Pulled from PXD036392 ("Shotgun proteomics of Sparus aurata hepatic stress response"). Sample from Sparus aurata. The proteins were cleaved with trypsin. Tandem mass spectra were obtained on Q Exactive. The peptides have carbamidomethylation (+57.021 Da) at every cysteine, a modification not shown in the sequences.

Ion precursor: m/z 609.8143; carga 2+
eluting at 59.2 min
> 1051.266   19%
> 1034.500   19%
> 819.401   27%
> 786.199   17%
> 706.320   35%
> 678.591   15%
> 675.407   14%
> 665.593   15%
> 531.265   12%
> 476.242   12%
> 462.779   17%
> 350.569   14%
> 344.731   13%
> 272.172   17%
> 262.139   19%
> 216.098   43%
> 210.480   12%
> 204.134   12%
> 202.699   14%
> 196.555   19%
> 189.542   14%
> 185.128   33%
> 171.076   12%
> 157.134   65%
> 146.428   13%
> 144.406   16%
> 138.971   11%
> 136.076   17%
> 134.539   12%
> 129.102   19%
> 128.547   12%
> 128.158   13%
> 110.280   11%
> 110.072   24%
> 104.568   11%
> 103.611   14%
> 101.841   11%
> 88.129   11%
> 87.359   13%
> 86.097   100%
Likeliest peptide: ALSQLDDTLDK
Probability: 90%
Modifications: none
Formula: C51H87N13O21
Share of listed intensity explained: 40%
Cleavages seen: 4 of 10
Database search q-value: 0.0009
Taxon: Sparus aurata
Residues the ladder does not order: A1-L2, S3-Q4, D6-L9, D10-K11
Fragment annotation:
86.10 → imm L/I
129.10 → y1-H2O
157.13 → a2
185.13 → b2
262.14 → y2
706.32 → y6
819.40 → y7
1034.50 → y9